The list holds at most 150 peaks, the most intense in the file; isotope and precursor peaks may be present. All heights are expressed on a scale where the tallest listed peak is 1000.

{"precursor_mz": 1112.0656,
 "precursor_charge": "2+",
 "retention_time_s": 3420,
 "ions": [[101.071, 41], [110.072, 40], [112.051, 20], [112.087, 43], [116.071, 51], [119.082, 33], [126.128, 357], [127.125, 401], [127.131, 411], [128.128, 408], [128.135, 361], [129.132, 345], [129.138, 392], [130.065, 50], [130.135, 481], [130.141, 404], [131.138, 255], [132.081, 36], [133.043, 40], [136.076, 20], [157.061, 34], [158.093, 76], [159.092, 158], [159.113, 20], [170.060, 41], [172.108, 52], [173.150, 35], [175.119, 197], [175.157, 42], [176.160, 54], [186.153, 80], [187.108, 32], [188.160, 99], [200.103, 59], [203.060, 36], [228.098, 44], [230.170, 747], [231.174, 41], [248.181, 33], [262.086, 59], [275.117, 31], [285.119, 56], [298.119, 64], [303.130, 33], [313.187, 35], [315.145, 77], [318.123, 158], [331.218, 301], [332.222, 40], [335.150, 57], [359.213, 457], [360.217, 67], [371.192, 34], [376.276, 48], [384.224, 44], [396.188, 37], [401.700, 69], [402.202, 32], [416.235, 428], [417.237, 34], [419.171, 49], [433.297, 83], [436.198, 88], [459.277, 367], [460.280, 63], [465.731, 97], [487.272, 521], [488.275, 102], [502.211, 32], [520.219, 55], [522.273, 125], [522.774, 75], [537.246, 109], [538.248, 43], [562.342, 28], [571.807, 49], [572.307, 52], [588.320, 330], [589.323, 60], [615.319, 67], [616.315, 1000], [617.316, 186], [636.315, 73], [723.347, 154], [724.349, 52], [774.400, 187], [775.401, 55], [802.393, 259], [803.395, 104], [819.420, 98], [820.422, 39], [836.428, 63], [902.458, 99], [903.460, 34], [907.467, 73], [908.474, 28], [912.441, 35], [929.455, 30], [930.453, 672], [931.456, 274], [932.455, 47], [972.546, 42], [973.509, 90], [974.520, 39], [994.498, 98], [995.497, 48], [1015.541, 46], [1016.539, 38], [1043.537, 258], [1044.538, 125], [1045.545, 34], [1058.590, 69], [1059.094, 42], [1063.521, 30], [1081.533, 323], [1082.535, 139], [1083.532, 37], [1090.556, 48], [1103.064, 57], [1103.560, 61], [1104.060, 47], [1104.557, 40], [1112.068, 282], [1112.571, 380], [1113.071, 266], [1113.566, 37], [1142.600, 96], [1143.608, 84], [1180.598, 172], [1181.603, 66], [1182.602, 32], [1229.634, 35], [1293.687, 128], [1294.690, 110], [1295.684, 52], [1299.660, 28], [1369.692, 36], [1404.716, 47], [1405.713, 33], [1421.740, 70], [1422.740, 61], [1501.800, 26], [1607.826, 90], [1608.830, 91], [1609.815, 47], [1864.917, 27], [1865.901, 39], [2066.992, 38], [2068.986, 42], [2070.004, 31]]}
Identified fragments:
175.119,y1 +R
335.150,y2 +C(+57.02)
436.198,y3 +T
537.246,y4 +T
636.315,y5 +V
723.347,y6 +S
836.428,y7 +I
907.467,y8 +A
994.498,y9 +S
1081.533,y10 +S
1180.598,y11 +V
1293.687,y12 +L
1421.740,y13 +Q
1607.826,y14 +W
1864.917,y17 +GAE
359.213,b1 +(+229.16)-E
416.235,b2 +G
487.272,b3 +A
616.315,b4 +E
802.393,b5 +W
930.453,b6 +Q
1043.537,b7 +L
1142.600,b8 +V
1229.634,b9 +S
158.093,y1-NH3
318.123,y2-NH3
419.171,y3-NH3
520.219,y4-NH3
1063.521,y10-H2O
1404.716,y13-NH3
912.441,b6-H2O
1369.692,b11-H2O
331.218,a1
459.277,a3
588.320,a4
774.400,a5
902.458,a6
1015.541,a7
1103.064,parent-H2O++
1112.068,parent++
159.113,internal VS-CO
187.108,internal VS
262.086,internal TC(+57.02)
315.145,internal WQ
101.071,imm. Q
112.087,imm. R-NH3
133.043,imm. C(cam)
159.092,imm. W
230.170,cleaved tag
126.128,reporter
127.125,reporter
127.131,reporter
128.128,reporter
128.135,reporter
129.132,reporter
129.138,reporter
130.135,reporter
130.141,reporter
131.138,reporter
231.174,cleaved tag 13C
332.222,a1 13C
360.217,b1 13C
417.237,b2 13C
460.280,a3 13C
488.275,b3 13C
538.248,y4 13C
589.323,a4 13C
617.316,b4 13C
724.349,y6 13C
775.401,a5 13C
803.395,b5 13C
903.460,a6 13C
908.474,y8 13C
931.456,b6 13C
932.455,b6 13C2
995.497,y9 13C
1016.539,a7 13C
1044.538,b7 13C
1045.545,b7 13C2
1082.535,y10 13C
1083.532,y10 13C2
1103.560,parent-H2O++ 13C
1104.060,parent-H2O++ 13C2
1104.557,parent-H2O++ 13C3
1112.571,parent++ 13C
1113.071,parent++ 13C2
1113.566,parent++ 13C3
1143.608,b8 13C
1181.603,y11 13C
1182.602,y11 13C2
1294.690,y12 13C
1295.684,y12 13C2
1405.713,y13-NH3 13C
1422.740,y13 13C
1608.830,y14 13C
Top candidate: (+229.16)-EGAEWQLVSSAISVTTC(+57.02)R - 99%
Elemental formula: C92[13C]4H156N25[15N]O32S | Theoretical neutral mass: 2222.1204 Da | Precursor mass error: -1.7 ppm | Matched intensity: 85% | Cleavages seen: 17 of 17 | From protein: Titin (Ttn, A2ASS6) | Organism: Mus musculus | Residues whose order the peaks leave open: none

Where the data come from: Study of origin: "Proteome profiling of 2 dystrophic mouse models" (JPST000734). Sampled organism(s): Mus musculus. The sample: strain: C57BL/6 background; material: tibialis anterior muscle; health: mixed: healthy and Duchenne muscular dystrophy models; time: 80 weeks of age; multiplexed genotypes: wild type, mdx, mdx52 (3 mice each); fraction: IEF fraction 46. Digestion: trypsin. Spectra were acquired by HCD fragmentation; the instrument was Q Exactive.